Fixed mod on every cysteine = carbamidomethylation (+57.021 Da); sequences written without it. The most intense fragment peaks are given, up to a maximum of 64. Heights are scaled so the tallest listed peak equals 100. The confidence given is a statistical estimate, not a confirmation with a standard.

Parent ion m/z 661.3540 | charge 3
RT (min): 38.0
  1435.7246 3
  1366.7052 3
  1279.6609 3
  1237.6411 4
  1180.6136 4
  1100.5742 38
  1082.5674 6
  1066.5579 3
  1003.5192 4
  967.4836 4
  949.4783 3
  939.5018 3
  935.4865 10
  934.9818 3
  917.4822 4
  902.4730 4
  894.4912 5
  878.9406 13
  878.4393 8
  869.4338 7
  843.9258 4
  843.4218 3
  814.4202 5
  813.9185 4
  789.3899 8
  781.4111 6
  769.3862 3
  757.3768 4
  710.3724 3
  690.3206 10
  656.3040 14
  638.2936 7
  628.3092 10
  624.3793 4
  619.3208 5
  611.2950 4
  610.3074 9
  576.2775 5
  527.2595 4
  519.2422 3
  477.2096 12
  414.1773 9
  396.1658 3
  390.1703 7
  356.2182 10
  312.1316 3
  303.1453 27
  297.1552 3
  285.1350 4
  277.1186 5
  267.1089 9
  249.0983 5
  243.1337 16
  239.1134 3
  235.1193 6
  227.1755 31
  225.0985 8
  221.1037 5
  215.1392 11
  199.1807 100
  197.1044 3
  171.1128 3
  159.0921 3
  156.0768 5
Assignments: {"y2": 303.1453, "y4": 477.2096, "y5": 576.2775, "y6": 690.3206, "y7": 789.3899, "y8": 902.4730, "y9": 1003.5192, "y10": 1100.5742, "y11": 1237.6411, "y11++": 619.3208, "y13++": 757.3768, "y14++": 813.9185, "y15++": 878.4393, "y16++": 934.9818, "b2": 227.1755, "b3": 356.2182, "y2-H2O": 285.1350, "y10-H2O": 1082.5674, "y15-H2O++": 869.4338, "a2": 199.1807, "internal SH-CO": 197.1044, "internal TI": 215.1392, "internal SH": 225.0985, "internal HP": 235.1193, "internal EH-CO": 239.1134, "internal IE": 243.1337, "internal EH-H2O": 249.0983, "internal EH": 267.1089, "internal FE": 277.1186, "internal SSH": 312.1316, "internal FEH-H2O": 396.1658, "internal FEH": 414.1773, "internal ELFE": 519.2422, "internal LFEH": 527.2595, "y14++ isotope": 814.4202, "y15++ isotope": 878.9406}
Assignment: IIELFEHPTIVNVSSHF
Confidence in the match: 0.99
Next best: none
PTMs: none
Theoretical neutral mass: 1981.0309 Da
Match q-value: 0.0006
Observed mass: 1981.040 Da
Stretches of unproven order: F5-E6, H16-F17

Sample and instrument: Digestion enzyme: trypsin. Spectra were recorded on Q Exactive using HCD fragmentation.